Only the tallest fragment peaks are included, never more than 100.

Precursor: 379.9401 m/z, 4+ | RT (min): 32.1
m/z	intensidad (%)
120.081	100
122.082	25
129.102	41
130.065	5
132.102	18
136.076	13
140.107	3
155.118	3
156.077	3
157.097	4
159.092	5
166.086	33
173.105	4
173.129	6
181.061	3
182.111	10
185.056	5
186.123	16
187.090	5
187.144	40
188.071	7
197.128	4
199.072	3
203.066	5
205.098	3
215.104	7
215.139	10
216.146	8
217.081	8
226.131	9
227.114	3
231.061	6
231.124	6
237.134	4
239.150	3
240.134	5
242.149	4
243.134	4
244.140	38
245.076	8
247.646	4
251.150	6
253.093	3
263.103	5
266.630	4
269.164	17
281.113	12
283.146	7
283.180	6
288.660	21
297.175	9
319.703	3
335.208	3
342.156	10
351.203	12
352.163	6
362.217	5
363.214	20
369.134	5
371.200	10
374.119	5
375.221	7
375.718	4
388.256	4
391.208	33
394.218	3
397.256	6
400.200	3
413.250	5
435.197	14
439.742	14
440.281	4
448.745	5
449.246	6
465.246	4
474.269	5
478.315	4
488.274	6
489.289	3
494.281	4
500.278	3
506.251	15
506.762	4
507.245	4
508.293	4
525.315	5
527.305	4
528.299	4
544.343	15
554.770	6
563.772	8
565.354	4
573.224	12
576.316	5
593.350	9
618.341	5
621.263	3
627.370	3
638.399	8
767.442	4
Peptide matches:
  RSFDDEEIQKHL	99%
Modified residues: none
Chemical formula: C65H101N19O23
Explained intensity: 39%
Bonds covered: 9 of 11
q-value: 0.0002
Source protein: A-kinase anchor protein 8 (AKAP8, O43823)
Organism: Homo sapiens
Neutral mass: 1515.731 Da
Order not shown by the fragments: R1-S2
Peak annotations: 120.08: immonium F, 244.14: b2+, 391.21: b3+, 363.21: a3+, 132.10: y1+, 269.16: y2+, 506.25: precursor+++, 439.74: y7-H2O++, 226.13: b2-H2O+, 216.15: a2+, 638.40: y5+, 563.77: y9++, 375.22: y6-H2O++, 397.26: y3+, 449.25: y7++ 13C, 251.15: y2-H2O+, 554.77: y9-H2O++, 448.75: y7++, 525.32: y4+, 374.12: int. DEE, 767.44: y6+, 508.29: y4-NH3+, 621.26: b5+, 227.11: b2-NH3+, 319.70: y5++, 394.22: int. QKH

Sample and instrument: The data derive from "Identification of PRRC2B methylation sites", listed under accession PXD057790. The sample was obtained from Homo sapiens. The study asks whether arginines in the RG-rich regions of the human RNA-binding protein PRRC2B are methylated. HA-tagged PRRC2B was immunoprecipitated from transfected HEK 293T cells, digested with chymotrypsin and analysed by LC-MS/MS to map methylated arginines. Experimental condition: strain: HEK 293T; extract: chymotrypsin digest. The digesting enzyme was chymotrypsin. The instrument in this experiment was Q Exactive; ions were fragmented by HCD.